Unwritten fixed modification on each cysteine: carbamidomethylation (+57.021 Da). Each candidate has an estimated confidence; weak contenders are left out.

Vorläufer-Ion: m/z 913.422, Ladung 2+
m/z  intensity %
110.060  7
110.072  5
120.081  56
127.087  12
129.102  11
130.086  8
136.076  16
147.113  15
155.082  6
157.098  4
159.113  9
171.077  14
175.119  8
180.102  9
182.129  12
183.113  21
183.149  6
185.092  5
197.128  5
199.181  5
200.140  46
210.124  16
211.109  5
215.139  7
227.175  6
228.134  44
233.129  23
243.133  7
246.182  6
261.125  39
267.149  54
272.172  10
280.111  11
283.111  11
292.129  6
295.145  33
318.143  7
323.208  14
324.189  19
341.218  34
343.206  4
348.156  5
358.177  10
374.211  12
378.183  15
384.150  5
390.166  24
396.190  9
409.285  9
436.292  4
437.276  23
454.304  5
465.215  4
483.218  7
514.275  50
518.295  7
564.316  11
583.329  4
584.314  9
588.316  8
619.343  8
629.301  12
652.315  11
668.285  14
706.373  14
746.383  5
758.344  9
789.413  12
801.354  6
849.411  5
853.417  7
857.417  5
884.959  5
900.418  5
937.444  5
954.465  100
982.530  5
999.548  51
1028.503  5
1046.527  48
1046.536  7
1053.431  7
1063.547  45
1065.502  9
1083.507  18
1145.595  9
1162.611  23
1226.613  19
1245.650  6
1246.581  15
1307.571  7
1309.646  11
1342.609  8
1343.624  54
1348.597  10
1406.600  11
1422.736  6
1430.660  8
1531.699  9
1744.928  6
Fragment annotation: 175.119 is y1 | 272.172 is y2 | 343.206 is y3 | 514.275 is y5 | 629.301 is y6 | 758.344 is y7 | 857.417 is y8 | 954.465 is y9 | 1083.507 is y10 | 1246.581 is y11 | 1343.624 is y12 | 1430.660 is y13 | 1531.699 is y14 | 295.145 is b2 | 396.190 is b3 | 483.218 is b4 | 937.444 is y9-17 | 1065.502 is y10-18 | 378.183 is b3-18 | 465.215 is b4-18 | 267.149 is a2 | 348.156 is int. SPY | 390.166 is int. PYE | 120.081 is immonium F | 136.076 is immonium Y
Call: FFTSPYEPVEDGNAPR - 99%
Calculated mass: 1824.8319 Da
Matched intensity: 37%
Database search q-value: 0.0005

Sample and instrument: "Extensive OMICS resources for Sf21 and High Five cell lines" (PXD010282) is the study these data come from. Species listed for the study: Spodoptera frugiperda and Trichoplusia ni. The sample: strain: Sf21; material: cells; extract: tryptic peptides, high pH reversed-phase prefractionated; method: MaxQuant Andromeda peak list, HCD FTMS. Digestion: trypsin. Fragment peaks have been charge-reduced to 1+ wherever their charge could be determined.